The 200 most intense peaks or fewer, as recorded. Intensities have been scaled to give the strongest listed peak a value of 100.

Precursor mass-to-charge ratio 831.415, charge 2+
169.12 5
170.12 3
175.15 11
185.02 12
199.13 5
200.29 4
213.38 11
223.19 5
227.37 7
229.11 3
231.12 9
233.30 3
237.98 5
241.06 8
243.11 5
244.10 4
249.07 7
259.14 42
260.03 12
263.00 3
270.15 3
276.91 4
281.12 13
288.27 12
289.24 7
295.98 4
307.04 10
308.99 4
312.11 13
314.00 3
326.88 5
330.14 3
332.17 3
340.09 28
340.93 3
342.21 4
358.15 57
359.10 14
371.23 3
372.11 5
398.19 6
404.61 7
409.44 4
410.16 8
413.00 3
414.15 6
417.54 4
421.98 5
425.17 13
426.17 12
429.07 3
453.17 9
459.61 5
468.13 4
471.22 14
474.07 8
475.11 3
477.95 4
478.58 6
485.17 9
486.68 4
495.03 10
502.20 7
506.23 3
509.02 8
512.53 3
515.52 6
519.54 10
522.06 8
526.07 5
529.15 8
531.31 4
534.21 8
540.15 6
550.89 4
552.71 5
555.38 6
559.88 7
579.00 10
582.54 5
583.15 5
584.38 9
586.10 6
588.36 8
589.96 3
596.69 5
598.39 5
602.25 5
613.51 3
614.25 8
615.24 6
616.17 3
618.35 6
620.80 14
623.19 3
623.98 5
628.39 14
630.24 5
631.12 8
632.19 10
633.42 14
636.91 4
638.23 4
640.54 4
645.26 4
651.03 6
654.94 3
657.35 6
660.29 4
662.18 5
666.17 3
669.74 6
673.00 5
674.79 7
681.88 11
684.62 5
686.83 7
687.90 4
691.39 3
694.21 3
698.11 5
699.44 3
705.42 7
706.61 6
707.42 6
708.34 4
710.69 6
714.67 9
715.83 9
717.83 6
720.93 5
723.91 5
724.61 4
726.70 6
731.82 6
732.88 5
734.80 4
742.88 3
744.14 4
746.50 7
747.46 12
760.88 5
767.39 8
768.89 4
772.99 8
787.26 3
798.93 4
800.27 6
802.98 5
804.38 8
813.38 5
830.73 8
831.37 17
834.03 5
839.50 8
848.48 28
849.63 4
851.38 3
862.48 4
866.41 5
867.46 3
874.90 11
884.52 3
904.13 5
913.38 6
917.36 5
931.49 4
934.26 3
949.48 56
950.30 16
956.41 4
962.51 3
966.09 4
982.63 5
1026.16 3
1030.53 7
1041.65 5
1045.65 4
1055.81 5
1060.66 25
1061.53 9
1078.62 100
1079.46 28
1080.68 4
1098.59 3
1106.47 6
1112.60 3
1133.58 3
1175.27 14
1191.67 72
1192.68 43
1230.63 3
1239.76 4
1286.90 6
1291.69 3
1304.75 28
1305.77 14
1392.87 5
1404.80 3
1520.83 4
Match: EEVILETTDNTELR - 99%
Modified residues: none
Molecular formula: C69H116N18O29
Calculated mass: 1660.8156 Da
Matched intensity: 36%
Bond coverage: 10 of 13
Source protein: cellulase (Ccel_0417, B8I5Y4)
Residues: 562-575
Marked peaks:
mz,ion
1078.62,y_9
1191.67,y_10
358.15,b_3
949.48,y_8
1192.68,y_10 M+1
259.14,b_2
848.48,y_7
1304.75,y_11
1079.46,y_9 M+1
950.30,y_8 M+1
1305.77,y_11 M+1
471.22,b_4
359.10,b_3 M+1
747.46,y_6
288.27,y_2
175.15,y_1
584.38,b_5
231.12,a_2
241.06,b_2-H2O
1030.53,b_9
849.63,y_7 M+1
931.49,y_8-H2O

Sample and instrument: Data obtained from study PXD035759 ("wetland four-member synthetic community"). Conditions of this sample: organism: Ruminiclostridium cellulolyticum + Desulfovibrio vulgaris + Methanospirillum hungatei + Methanosaeta concilii; strain: H10 + Hildenborough + JF-1 + GP6; material: cells (quad-culture cell pellet); medium: modified VM medium with 10 g/L cellulose. Proteins were digested with trypsin. Fragmentation by HCD; spectra measured on LTQ Orbitrap Elite. Expect fragment mass errors of up to 0.5 m/z.